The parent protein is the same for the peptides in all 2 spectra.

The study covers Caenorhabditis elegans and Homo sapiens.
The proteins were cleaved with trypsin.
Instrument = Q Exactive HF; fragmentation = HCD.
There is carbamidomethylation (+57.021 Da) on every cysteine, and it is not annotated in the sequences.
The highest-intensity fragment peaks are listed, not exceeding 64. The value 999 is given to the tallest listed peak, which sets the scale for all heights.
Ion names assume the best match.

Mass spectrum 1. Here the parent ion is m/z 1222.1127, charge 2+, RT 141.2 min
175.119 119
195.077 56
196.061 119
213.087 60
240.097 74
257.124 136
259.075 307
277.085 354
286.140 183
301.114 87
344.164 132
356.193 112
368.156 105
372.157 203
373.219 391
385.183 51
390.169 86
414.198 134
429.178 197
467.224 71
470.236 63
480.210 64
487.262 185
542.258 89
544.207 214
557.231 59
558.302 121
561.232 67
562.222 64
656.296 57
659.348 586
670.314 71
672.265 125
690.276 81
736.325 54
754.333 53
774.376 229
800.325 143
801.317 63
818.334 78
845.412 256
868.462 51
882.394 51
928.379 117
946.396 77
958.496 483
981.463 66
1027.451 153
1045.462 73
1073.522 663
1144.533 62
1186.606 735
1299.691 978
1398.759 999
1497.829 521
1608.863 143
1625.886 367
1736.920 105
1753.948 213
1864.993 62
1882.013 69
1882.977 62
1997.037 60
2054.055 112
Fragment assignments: y1 +R at 175.119 | y3 +PT at 373.219 | y4 +N at 487.262 | y5 +A at 558.302 | y6 +T at 659.348 | y7 +D at 774.376 | y8 +A at 845.412 | y9 +L at 958.496 | y10 +D at 1073.522 | y11 +I at 1186.606 | y12 +I at 1299.691 | y13 +V at 1398.759 | y14 +V at 1497.829 | y15 +Q at 1625.886 | y16 +Q at 1753.948 | y17 +Q at 1882.013 | y18 +D at 1997.037 | y19 +G at 2054.055 | b2 +EM(+15.99) at 277.085 | b3 +I at 390.169 | b5 +GD at 562.222 | b6 +Q at 690.276 | b7 +Q at 818.334 | b8 +Q at 946.396 | b9 +V at 1045.462 | b10 +V at 1144.533 | y3-NH3 at 356.193 | y4-NH3 at 470.236 | y15-NH3 at 1608.863 | y16-NH3 at 1736.920 | y17-NH3 at 1864.993 | b2-CH4SO at 213.087 | b2-H2O at 259.075 | b3-H2O at 372.157 | b4-H2O at 429.178 | b5-H2O at 544.207 | b6-H2O at 672.265 | b7-CH4SO at 754.333 | b7-H2O at 800.325 | b7-NH3 at 801.317 | b8-CH4SO at 882.394 | b8-H2O at 928.379 | b9-CH4SO at 981.463 | b9-H2O at 1027.451 | internal QQ at 257.124 | internal IGD at 286.140 | internal GDQ at 301.114 | internal QQQ at 385.183 | internal IGDQ at 414.198
Peptide: EM(+15.99)IGDQQQVVIIDLADTANPTR
P(correct): 0.99

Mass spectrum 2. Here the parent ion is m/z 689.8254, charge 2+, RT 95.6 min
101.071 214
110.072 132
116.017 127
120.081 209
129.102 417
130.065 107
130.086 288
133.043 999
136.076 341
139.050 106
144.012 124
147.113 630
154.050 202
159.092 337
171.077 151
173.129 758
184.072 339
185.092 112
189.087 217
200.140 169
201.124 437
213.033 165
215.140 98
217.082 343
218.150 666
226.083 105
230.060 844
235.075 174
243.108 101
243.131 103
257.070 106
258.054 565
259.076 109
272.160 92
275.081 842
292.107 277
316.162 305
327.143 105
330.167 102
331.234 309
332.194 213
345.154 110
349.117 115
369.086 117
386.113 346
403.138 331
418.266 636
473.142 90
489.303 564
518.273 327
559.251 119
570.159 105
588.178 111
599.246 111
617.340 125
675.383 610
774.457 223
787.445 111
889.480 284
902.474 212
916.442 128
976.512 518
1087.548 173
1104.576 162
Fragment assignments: y1 +K at 147.113 | y2 +A at 218.150 | y3 +L at 331.234 | y4 +S at 418.266 | y5 +A at 489.303 | y6 +W at 675.383 | y7 +V at 774.457 | y8 +D at 889.480 | y9 +S at 976.512 | y10 +Q at 1104.576 | b2 +CN at 275.081 | b3 +Q at 403.138 | y1-H2O at 129.102 | y1-NH3 at 130.086 | y2-H2O at 200.140 | y2-NH3 at 201.124 | y10-NH3 at 1087.548 | b2-H2O at 257.070 | b2-NH3 at 258.054 | b3-NH3 at 386.113 | b4-NH3 at 473.142 | b5-NH3 at 588.178 | a1 at 133.043 | internal NQ at 243.108 | internal ASL at 272.160 | internal WAS-H2O at 327.143 | internal WAS at 345.154 | imm(Q) at 101.071 | imm(W) at 159.092
Peptide: CNQSDVWASLAK
P(correct): 0.99
Another precursor seems to contribute: SIEM(+15.99)DGLVWGGAK/2 at m/z 689.84, with b3 at 330.167 | y4 at 332.194 | y5 at 518.273 | y6 at 617.340 | y8 at 787.445 | y9 at 902.474

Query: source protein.
Probable clathrin heavy chain 1 (chc-1, P34574, Caenorhabditis elegans).